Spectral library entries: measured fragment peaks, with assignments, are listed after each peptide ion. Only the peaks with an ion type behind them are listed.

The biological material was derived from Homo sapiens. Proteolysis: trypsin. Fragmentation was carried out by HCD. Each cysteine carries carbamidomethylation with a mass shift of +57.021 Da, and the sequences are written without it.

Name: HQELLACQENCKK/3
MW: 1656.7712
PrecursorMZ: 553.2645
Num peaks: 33
101.072 12 immonium Q
102.055 29 immonium E
110.072 82 immonium H
129.102 100 y1-H2O
130.086 31 y1-NH3
133.043 58 immonium C(cam)
147.113 48 y1
249.099 11 b2-NH3
266.126 26 b2
346.692 11 b6^2+
371.196 11 int(QEL)
395.168 23 b3
435.239 11 y3
483.711 23 y7^2+
508.251 67 b4
519.231 18 y8^2+
532.254 20 y4-NH3
547.585 11 precursor-NH3^3+
549.282 20 y4
575.770 9 y9^2+
593.345 9 a5
621.335 59 b5
678.323 29 y5
692.375 55 b6
696.836 19 y11^2+
752.353 15 y12-NH3^2+
760.863 14 y12^2+
788.373 9 y6-H2O
789.364 20 y6-NH3
806.382 19 y6
852.406 12 b7
966.407 29 y7
1037.450 26 y8
Certainty: high

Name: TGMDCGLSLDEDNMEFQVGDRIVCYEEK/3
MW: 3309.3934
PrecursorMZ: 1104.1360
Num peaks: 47
104.053 63 immonium M
129.102 17 y1-H2O
130.086 11 y1-NH3
133.043 12 immonium C(cam)
147.113 18 y1
159.076 27 b2
218.059 15 int(CG)
247.074 12 int(MD)
258.145 27 y2-H2O
276.064 13 int(DC)
276.156 30 y2
290.116 17 b3
304.096 14 int(GMD)
331.143 22 int(CGL)
333.086 24 int(DCG)
387.133 11 b4-H2O
387.187 13 y3-H2O
405.144 55 b4
405.197 10 y3
418.175 13 int(CGLS)
565.174 16 b5
568.263 18 y4
622.195 16 b6
634.800 16 y10^2+
707.285 23 a7
717.272 24 b7-H2O
728.290 34 y5
735.278 27 b7
804.296 12 b8-H2O
821.899 13 y13^2+
827.356 12 y6
1008.966 31 y16^2+
1066.476 15 y17^2+
1066.975 25 y17^2+ isotope
1096.547 16 y8
1122.489 18 y18-NH3^2+
1130.996 30 y18^2+
1131.495 47 y18^2+ isotope
1188.513 58 y19^2+
1189.011 100 y19^2+ isotope
1245.063 37 y20^2+
1268.591 26 y10
1280.064 18 y21-NH3^2+
1288.584 82 y21^2+
1345.126 10 y22^2+
1365.124 10 y23-NH3^2+
1367.659 14 y11
Certainty: high

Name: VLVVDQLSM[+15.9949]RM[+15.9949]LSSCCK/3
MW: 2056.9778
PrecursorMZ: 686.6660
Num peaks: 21
101.071 12 immonium Q
129.102 26 y1-H2O
130.086 13 y1-NH3
147.113 25 y1
185.165 100 a2
213.159 96 b2
307.142 9 y2
312.227 18 b3
554.204 12 y4
614.267 10 y10-CH4SO^2+
646.265 11 y10^2+
734.840 17 y12-CH4SO^2+
766.836 16 y12^2+
792.348 39 y13-CH4SO^2+
824.348 38 y13^2+
841.884 50 y14-CH4SO^2+
873.885 40 y14^2+
891.419 61 y15-CH4SO^2+
923.417 44 y15^2+
947.953 9 y16-CH4SO^2+
979.951 9 y16^2+
Certainty: high